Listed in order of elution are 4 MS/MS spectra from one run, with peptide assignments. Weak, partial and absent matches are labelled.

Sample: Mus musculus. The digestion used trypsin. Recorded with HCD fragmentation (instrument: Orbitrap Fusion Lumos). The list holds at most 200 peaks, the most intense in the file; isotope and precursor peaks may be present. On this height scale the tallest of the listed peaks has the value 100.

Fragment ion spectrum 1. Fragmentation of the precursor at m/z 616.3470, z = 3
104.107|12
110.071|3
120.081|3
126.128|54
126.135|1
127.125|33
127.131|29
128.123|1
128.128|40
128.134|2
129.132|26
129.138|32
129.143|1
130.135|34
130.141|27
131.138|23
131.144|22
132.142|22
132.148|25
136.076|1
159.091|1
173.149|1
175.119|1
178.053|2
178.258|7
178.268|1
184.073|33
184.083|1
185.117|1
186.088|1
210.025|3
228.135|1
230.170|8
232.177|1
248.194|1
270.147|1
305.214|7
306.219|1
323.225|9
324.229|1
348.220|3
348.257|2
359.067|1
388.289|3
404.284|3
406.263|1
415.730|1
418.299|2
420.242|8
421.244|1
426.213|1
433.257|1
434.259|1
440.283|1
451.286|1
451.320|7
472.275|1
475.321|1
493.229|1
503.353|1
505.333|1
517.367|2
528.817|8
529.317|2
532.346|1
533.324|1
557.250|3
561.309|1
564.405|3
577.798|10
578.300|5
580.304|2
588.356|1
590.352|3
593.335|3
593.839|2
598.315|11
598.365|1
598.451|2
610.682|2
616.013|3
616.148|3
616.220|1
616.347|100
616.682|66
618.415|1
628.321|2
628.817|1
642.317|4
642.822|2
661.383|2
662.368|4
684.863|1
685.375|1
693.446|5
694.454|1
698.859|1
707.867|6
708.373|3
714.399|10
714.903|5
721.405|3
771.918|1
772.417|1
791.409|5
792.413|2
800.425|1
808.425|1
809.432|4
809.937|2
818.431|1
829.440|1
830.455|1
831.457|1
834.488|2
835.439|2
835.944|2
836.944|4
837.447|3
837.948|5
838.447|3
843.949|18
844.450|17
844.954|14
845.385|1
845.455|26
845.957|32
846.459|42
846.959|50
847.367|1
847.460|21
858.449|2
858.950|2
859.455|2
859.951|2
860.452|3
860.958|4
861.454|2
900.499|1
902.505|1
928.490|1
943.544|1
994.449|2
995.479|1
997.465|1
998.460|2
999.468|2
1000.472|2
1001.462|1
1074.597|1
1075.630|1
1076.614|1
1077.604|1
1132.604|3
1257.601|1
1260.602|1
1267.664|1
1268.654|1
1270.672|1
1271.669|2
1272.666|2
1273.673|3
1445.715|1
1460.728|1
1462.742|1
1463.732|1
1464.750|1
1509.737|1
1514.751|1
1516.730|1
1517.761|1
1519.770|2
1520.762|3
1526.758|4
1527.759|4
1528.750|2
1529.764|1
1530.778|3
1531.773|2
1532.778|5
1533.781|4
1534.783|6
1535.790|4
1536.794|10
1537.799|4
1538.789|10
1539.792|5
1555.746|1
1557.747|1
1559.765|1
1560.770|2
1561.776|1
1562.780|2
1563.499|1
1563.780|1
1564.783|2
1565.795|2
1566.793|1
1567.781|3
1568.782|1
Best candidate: [TMTpro]-DIEEIIDELK[TMTpro] with a sodium ion in place of a proton (+21.982 Da); the site is not settled
How sure: tentative
What each peak is: p+++ = 616.35 | p+++ iso1 = 616.68 | tag reporter = 126.13 | tag reporter = 128.13 | tag reporter = 130.14 | tag reporter = 127.13 | tag reporter = 129.14 | tag reporter = 127.13 | tag reporter = 130.14 | tag reporter = 129.13 | tag reporter = 132.15 | tag reporter = 131.14 | tag reporter = 131.14 | tag reporter = 132.14 | y9++ = 714.40 | y6++ = 528.82 | b1 = 420.24 | y1 = 451.32 | cleaved tag = 305.21 | y3 = 693.45 | y9++ iso1 = 714.90 | b4 = 791.41 | b3 = 662.37 | y7++ = 593.34 | y2 = 564.41 | y7++ iso1 = 593.84 | tag reporter = 128.13 | y6++ iso1 = 529.32 | b4 iso1 = 792.41 | b2 = 533.32 | y4 = 830.46 | tag reporter = 129.14 | y5 = 943.54 | y4++ = 415.73 | b1 iso1 = 421.24 | cleaved tag iso1 = 306.22 | y3 iso1 = 694.45 | a2 = 505.33 | tag reporter = 128.12 | y5++ = 472.28 | y4 iso1 = 831.46 | tag reporter = 126.14

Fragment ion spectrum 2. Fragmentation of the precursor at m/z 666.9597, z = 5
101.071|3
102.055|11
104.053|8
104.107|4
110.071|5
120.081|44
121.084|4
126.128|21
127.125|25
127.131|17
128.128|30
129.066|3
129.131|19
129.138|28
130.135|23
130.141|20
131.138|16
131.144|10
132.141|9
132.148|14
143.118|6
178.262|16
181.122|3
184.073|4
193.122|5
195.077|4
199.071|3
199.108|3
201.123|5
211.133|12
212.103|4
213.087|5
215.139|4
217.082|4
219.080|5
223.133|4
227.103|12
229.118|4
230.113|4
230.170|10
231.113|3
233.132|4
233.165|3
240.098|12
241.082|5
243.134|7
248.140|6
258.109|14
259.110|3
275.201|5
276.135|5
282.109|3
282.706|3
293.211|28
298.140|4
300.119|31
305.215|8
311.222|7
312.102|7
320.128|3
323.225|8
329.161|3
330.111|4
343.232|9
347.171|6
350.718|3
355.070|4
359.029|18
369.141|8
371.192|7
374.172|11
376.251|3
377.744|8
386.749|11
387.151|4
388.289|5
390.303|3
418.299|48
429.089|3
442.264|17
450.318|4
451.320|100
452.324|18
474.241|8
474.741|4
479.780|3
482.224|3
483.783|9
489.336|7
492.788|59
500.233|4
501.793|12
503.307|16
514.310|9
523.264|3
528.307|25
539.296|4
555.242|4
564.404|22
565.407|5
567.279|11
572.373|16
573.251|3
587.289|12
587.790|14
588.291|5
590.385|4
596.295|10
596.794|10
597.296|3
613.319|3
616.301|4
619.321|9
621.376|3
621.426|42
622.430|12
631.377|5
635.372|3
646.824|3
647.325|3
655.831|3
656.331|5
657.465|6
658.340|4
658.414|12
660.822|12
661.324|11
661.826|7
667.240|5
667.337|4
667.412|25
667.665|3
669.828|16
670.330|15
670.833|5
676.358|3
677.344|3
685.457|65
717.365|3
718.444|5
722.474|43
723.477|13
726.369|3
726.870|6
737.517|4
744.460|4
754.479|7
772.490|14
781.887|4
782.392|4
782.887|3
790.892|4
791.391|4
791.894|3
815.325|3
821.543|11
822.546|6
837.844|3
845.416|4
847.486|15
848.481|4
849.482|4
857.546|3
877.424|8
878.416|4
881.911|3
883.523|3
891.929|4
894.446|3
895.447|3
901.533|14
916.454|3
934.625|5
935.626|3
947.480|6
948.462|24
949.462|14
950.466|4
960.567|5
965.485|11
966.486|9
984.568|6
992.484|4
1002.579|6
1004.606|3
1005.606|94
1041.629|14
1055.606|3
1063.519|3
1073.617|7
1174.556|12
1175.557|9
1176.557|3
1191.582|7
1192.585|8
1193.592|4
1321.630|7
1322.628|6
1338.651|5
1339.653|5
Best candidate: QFAPIHAEAPEFIEMSVEQEILVTGIK[TMTpro]
How sure: good
Error: +2.4 ppm
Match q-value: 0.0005
From protein: ATP synthase F(1) complex catalytic subunit beta, mitochondrial (Atp5f1b, P56480)
What each peak is: y1 = 451.32 | imm F = 120.08 | y4 = 722.47 | y3 = 621.43 | tag reporter = 128.13 | tag reporter = 129.14 | tag reporter = 127.13 | b9-NH3 = 948.46 | tag reporter = 130.14 | y2 = 564.40 | tag reporter = 126.13 | tag reporter = 130.14 | tag reporter = 129.13 | y1 iso1 = 452.32 | tag reporter = 127.13 | tag reporter = 131.14 | b12++ = 669.83 | b12++ iso1 = 670.33 | tag reporter = 132.15 | b9-NH3 iso1 = 949.46 | b11-H2O++ iso1 = 587.79 | y4 iso1 = 723.48 | b11-H2O++ = 587.29 | y3 iso1 = 622.43 | b11-NH3 = 1174.56 | b12-H2O++ = 660.82 | y5 = 821.54 | int PEF = 374.17 | imm E = 102.06 | b12-H2O++ iso1 = 661.32 | b9 = 965.49 | b11++ iso1 = 596.79 | tag reporter = 131.14 | b11++ = 596.30 | b11-NH3 iso1 = 1175.56 | tag reporter = 132.14 | b9 iso1 = 966.49 | int PIHAEA = 619.32 | cleaved tag = 305.22 | imm M = 104.05 | b8-NH3 = 877.42 | b11 iso1 = 1192.59 | b9-H2O++ = 474.24 | int EQE-H2O = 369.14 | b11 = 1191.58 | b12-H2O++ iso2 = 661.83 | int QEI = 371.19 | b12-NH3 = 1321.63 | b12-NH3 iso1 = 1322.63 | b3 = 347.17 | a2 = 248.14 | b13++ iso1 = 726.87 | b9-H2O = 947.48 | y5 iso1 = 822.55 | b2 = 276.14 | b12 = 1338.65 | b11-H2O++ iso2 = 588.29 | y6 = 934.63 | b12++ iso2 = 670.83 | imm H = 110.07 | b12 iso1 = 1339.65 | y2 iso1 = 565.41 | int EQEI = 500.23 | b14++ = 790.89 | b14-H2O++ iso1 = 782.39 | b14++ iso1 = 791.39 | b11 iso2 = 1193.59 | b14-H2O++ = 781.89 | int EQE = 387.15 | int PEFIE = 616.30 | int EAP = 298.14 | b9-H2O++ iso1 = 474.74 | b5-H2O = 539.30 | b9-NH3 iso2 = 950.47 | imm F iso1 = 121.08 | b8 = 894.45 | b6-NH3 = 677.34 | b13++ = 726.37 | a1 = 101.07 | b11-NH3 iso2 = 1176.56 | b13-H2O++ = 717.37 | y2++ = 282.71 | b10-NH3++ = 523.26 | b8 iso1 = 895.45 | y6 iso1 = 935.63 | b6-H2O = 676.36 | b3-H2O = 329.16 | b11++ iso2 = 597.30 | b14++ iso2 = 791.89 | b14-H2O++ iso2 = 782.89

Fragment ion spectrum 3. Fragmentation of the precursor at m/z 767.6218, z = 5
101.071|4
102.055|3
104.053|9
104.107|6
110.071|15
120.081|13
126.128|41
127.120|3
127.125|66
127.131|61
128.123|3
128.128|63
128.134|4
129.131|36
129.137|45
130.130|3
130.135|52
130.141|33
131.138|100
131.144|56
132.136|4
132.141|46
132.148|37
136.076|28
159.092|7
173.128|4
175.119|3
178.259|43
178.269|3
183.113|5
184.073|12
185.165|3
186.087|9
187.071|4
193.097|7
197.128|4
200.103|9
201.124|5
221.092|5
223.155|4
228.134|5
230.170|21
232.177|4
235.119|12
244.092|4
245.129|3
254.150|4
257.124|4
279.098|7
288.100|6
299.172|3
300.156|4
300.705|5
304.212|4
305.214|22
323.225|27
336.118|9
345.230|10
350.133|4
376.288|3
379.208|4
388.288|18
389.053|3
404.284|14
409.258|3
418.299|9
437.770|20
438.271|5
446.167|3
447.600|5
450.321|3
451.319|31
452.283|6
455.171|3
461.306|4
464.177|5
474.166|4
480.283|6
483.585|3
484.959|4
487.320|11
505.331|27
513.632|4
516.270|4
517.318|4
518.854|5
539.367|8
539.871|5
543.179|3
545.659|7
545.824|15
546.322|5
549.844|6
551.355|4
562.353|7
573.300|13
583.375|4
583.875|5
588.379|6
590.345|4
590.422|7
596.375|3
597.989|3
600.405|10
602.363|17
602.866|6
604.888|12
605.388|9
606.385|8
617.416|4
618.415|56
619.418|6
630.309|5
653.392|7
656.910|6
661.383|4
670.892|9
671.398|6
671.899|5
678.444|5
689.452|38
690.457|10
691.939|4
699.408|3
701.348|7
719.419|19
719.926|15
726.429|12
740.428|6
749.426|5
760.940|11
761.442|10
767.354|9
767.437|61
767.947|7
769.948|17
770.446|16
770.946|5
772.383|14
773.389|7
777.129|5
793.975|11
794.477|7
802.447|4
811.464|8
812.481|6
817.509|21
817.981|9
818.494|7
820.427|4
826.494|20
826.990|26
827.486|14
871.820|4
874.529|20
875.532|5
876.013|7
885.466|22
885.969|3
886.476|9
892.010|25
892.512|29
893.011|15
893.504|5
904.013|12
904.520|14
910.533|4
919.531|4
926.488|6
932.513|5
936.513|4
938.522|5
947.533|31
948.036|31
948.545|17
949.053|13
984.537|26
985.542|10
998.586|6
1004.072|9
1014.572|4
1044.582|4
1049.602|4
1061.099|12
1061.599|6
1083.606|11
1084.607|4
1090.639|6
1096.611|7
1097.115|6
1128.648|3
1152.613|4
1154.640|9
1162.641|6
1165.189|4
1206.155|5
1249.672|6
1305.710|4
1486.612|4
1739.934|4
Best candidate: [TMTpro]-VTIAQGYDALSSMANISGYK[TMTpro]AVVLAANHFGR isolated at M+1
How sure: firm
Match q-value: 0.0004
From protein: NAD(P) transhydrogenase, mitochondrial (Nnt, Q61941)
What each peak is: tag reporter = 131.14 | tag reporter = 127.13 | tag reporter = 128.13 | tag reporter = 127.13 | b3 = 618.42 | tag reporter = 131.14 | tag reporter = 130.14 | tag reporter = 132.14 | tag reporter = 129.14 | tag reporter = 126.13 | b4 = 689.45 | tag reporter = 132.15 | tag reporter = 129.13 | tag reporter = 130.14 | y15++ iso1 = 948.04 | y15++ = 947.53 | imm Y = 136.08 | b2 = 505.33 | y9 = 984.54 | cleaved tag = 305.21 | y8 = 885.47 | b5 = 817.51 | b6 = 874.53 | y15++ iso2 = 948.55 | imm H = 110.07 | y14++ iso1 = 904.52 | b1 = 404.28 | y7 = 772.38 | imm F = 120.08 | y15++ iso3 = 949.05 | y14++ = 904.01 | y17++ = 1061.10 | y12++ = 793.98 | y10 = 1083.61 | b2-H2O = 487.32 | b3-H2O = 600.41 | b4 iso1 = 690.46 | y9 iso1 = 985.54 | int GYD = 336.12 | y11 = 1154.64 | y16++ = 1004.07 | imm M = 104.05 | y8 iso1 = 886.48 | int GYK[TMTpro] = 653.39 | y7 iso1 = 773.39 | y12++ iso1 = 794.48 | y18++ = 1096.61 | a3 = 590.42 | y6 = 701.35 | y17++ iso1 = 1061.60 | int SGYK[TMTpro] = 740.43 | b3 iso1 = 619.42 | y18++ iso1 = 1097.12 | y5 = 630.31 | int QGYD = 464.18 | y15-H2O++ = 938.52 | b6 iso1 = 875.53 | tag reporter = 128.13 | y10 iso1 = 1084.61 | int YDA = 350.13 | b8 = 1152.61 | y4 = 516.27 | y3 = 379.21 | tag reporter = 132.14 | imm Q = 101.07 | y22++ = 1305.71 | int AQG = 257.12 | int DAL = 300.16 | tag reporter = 130.13 | y1 = 175.12 | int ANI = 299.17 | a1 = 376.29 | tag reporter = 127.12 | tag reporter = 128.12

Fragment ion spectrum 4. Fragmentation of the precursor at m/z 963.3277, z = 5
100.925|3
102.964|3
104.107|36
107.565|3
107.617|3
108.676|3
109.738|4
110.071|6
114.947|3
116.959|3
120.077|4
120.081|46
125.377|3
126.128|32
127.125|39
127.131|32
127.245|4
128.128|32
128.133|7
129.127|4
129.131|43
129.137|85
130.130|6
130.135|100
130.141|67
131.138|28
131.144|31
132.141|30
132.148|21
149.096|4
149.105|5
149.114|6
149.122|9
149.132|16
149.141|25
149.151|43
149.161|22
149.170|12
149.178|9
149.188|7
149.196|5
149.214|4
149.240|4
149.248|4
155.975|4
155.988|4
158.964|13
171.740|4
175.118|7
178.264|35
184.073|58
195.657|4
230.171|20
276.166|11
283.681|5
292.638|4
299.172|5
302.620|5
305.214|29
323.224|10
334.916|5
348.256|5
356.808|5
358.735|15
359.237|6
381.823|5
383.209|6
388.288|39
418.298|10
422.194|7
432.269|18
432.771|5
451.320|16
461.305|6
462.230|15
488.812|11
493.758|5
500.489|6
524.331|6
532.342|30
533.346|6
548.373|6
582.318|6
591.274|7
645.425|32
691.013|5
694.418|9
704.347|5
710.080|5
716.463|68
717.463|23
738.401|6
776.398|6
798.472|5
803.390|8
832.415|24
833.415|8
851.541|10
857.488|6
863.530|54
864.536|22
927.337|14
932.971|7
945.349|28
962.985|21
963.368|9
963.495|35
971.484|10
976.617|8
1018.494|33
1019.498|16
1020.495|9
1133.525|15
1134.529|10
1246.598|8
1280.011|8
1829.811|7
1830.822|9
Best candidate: [TMTpro]-LNLAFIAN[Deamidated]LFNK[TMTpro]YPALHK[TMTpro]PENQDIDWGALEGETR isolated at M+1
How sure: tentative
Other possibilities: [TMTpro]-LNLAFIANLFN[Deamidated]K[TMTpro]YPALHK[TMTpro]PENQDIDWGALEGETR isolated at M+1 [speculative]; [TMTpro]-LNLAFIANLFNK[TMTpro]YPALHK[TMTpro]PENQDIDWGALEGETR isolated at M+2 [speculative]; [TMTpro]-LNLAFIANLFNK[TMTpro]YPALHK[TMTpro]PEN[Deamidated]QDIDWGALEGETR isolated at M+1 [speculative]
Deamidation and a 13C precursor both add about 1 Da.
From protein: Plastin-2 (Lcp1, Q61233)
What each peak is, taking the likeliest candidate: tag reporter = 130.14 | tag reporter = 129.14 | b4 = 716.46 | tag reporter = 130.14 | b5 = 863.53 | imm F = 120.08 | tag reporter = 129.13 | tag reporter = 127.13 | y9 = 1018.49 | tag reporter = 128.13 | tag reporter = 127.13 | b3 = 645.43 | tag reporter = 126.13 | tag reporter = 131.14 | b2 = 532.34 | tag reporter = 132.14 | cleaved tag = 305.21 | tag reporter = 131.14 | y8 = 832.42 | b4 iso1 = 717.46 | b5 iso1 = 864.54 | tag reporter = 132.15 | y9 iso1 = 1019.50 | y10 = 1133.53 | y4 = 462.23 | y2 = 276.17 | b1 = 418.30 | y10 iso1 = 1134.53 | int PALHK[TMTpro] = 851.54 | int FNK[TMTpro] = 694.42 | y16 iso1 = 1830.82 | y9 iso2 = 1020.50 | y8 iso1 = 833.42 | y11 = 1246.60 | b6 = 976.62 | y16 = 1829.81 | tag reporter = 128.13 | y1 = 175.12 | y5 = 591.27 | b2 iso1 = 533.35 | imm H = 110.07 | tag reporter = 130.13 | int FNK[TMTpro]Y = 857.49 | int NLA = 299.17 | tag reporter = 129.13